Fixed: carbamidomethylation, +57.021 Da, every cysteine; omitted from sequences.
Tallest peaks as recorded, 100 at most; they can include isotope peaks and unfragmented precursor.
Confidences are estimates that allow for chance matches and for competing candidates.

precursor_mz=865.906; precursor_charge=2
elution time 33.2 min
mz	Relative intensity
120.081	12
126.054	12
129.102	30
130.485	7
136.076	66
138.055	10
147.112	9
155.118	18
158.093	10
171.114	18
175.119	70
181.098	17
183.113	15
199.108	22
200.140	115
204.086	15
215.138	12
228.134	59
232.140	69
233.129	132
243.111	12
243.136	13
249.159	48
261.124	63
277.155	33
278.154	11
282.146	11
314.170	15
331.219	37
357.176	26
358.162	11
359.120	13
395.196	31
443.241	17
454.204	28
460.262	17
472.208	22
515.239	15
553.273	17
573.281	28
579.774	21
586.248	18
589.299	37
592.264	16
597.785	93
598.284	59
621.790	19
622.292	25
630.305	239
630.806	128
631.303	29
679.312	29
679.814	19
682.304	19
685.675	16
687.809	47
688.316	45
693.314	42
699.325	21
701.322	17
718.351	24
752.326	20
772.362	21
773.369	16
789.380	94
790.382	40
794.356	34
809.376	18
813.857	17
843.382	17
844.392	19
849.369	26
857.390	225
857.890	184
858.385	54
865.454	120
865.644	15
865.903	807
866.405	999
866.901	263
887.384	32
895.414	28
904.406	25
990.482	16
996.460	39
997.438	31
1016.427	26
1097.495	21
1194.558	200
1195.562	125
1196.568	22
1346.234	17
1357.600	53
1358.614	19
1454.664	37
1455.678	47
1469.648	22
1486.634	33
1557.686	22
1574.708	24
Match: NIEDNLQDAEEERR
Certainty: 99%
Next best: -
Modified residues: none; Share of listed intensity explained: 68%; Bond coverage: 12 of 13; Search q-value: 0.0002; Neutral mass: 1729.797 Da
Fragment ions: y(1)-NH3+ 158.093, y(1)+ 175.119, a(2)+ 200.140, b(2)+ 228.134, y(2)+ 331.219, b(3)+ 357.176, internal IED 358.162, internal EDN 359.120, y(3)-NH3+ 443.241, y(3)+ 460.262, b(4)+ 472.208, y(9)++ 573.281, b(5)+ 586.248, y(4)+ 589.299, y(10)-NH3++ 621.790, y(10)-NH3++ isotope 622.292, y(10)++ 630.305, y(10)++ isotope 630.806, y(10)++ 2nd isotope 631.303, y(11)-NH3++ 679.312, y(11)-NH3++ isotope 679.814, b(6)-NH3+ 682.304, y(11)++ 687.809, y(11)++ isotope 688.316, b(6)+ 699.325, y(5)-NH3+ 701.322, y(5)+ 718.351, y(12)++ 752.326, y(6)-NH3+ 772.362, y(6)-NH3+ isotope 773.369, y(6)+ 789.380, y(6)+ isotope 790.382, b(7)-H2O+ 809.376, parent-NH3++ 857.390, parent-NH3++ isotope 857.890, parent-NH3++ 2nd isotope 858.385, parent++ 865.903, parent++ isotope 866.405, parent++ 2nd isotope 866.901, y(7)-NH3+ 887.384, y(7)+ 904.406, y(11)-NH3+ 1357.600, y(11)-NH3+ isotope 1358.614, y(12)-NH3+ 1486.634

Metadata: The peptides come from proteins digested with trypsin. Fragmentation mode: HCD.